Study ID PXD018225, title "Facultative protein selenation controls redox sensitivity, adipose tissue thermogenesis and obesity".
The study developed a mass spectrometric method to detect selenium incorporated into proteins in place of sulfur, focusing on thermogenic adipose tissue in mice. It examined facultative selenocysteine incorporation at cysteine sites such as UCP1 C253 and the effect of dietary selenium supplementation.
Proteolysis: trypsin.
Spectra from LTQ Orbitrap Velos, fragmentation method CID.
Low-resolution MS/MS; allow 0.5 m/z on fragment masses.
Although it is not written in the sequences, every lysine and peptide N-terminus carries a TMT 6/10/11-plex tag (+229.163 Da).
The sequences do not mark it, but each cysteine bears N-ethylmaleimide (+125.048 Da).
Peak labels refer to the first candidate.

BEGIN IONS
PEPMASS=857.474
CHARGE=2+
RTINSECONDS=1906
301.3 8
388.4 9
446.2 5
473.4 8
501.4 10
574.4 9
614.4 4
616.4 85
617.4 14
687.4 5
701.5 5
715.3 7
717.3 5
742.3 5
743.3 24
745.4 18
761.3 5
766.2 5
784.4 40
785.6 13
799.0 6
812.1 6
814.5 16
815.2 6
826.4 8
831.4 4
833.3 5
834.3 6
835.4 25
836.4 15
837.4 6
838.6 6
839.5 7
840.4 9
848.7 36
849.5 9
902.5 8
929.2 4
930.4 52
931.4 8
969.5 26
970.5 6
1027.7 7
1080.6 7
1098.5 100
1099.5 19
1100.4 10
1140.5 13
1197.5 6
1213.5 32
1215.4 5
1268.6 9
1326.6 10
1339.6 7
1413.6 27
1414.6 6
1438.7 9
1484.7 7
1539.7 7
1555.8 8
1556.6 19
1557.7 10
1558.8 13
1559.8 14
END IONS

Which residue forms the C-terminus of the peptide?
R, arginine.

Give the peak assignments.
446.2 (y4), 574.4 (y6 +GA), 687.4 (y7 +I), 784.4 (y8 +P), 969.5 (y10 +NA), 1098.5 (y11 +E), 1213.5 (y12 +D), 1326.6 (y13 +I), 1413.6 (y14 +S), 301.3 (b1 +A), 388.4 (b2 +S), 501.4 (b3 +I), 616.4 (b4 +D), 745.4 (b5 +E), 930.4 (b7 +NA), 1027.7 (b8 +P), 1140.5 (b9 +I), 1197.5 (b10 +G), 1268.6 (b11 +A), 1339.6 (b12 +A), 1438.7 (b13 +V), 1539.7 (b14 +T), 838.6 (y9-NH3), 1080.6 (y11-H2O), 473.4 (a3), 717.3 (a5), 831.4 (a6), 848.7 (precursor-H2O^2), 617.4 (b4+i), 931.4 (b7+i), 970.5 (y10+i), 1099.5 (y11+i), 1414.6 (y14+i)

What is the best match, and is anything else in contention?
ASIDENAPIGAAVTR, firm

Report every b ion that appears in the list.
b1, b2, b3, b4, b5, b7, b8, b9, b10, b11, b12, b13 and b14.

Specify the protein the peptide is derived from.
FAT atypical cadherin 1 (Fat1, A0A1L1SQU7), residues 471 to 485.